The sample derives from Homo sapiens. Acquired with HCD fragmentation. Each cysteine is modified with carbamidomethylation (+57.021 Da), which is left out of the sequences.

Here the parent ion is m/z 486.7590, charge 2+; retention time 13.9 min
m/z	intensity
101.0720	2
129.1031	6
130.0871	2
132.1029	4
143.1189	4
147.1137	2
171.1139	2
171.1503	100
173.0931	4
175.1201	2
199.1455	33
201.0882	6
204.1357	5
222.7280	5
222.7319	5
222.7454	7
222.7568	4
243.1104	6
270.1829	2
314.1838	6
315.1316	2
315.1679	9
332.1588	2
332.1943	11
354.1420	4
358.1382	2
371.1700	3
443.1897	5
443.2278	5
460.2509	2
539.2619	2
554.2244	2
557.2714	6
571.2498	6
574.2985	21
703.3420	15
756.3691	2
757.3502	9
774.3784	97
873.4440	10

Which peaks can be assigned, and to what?
immonium Q 101.0720, y1-H2O 129.1031, y1-NH3 130.0871, int VA-CO 143.1189, y1 147.1137, int VA 171.1139, a2 171.1503, int AE-CO 173.0931, b2 199.1455, int AE 201.0882, y2 204.1357, int NQ 243.1104, b3 270.1829, y3-H2O 314.1838, int AEN 315.1316, y3-NH3 315.1679, y3 332.1943, int NQQ 371.1700, int AENQ 443.1897, y4-NH3 443.2278, y4 460.2509, y5-NH3 557.2714, y5 574.2985, y6 703.3420, y7-H2O 756.3691, y7-NH3 757.3502, y7 774.3784, y8 873.4440

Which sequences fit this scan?
VVAENQQGK
P(correct): 0.99
Other possibilities: nothing close

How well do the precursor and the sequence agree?
With a calculated m/z of 486.7591, the error comes to -0.2 ppm.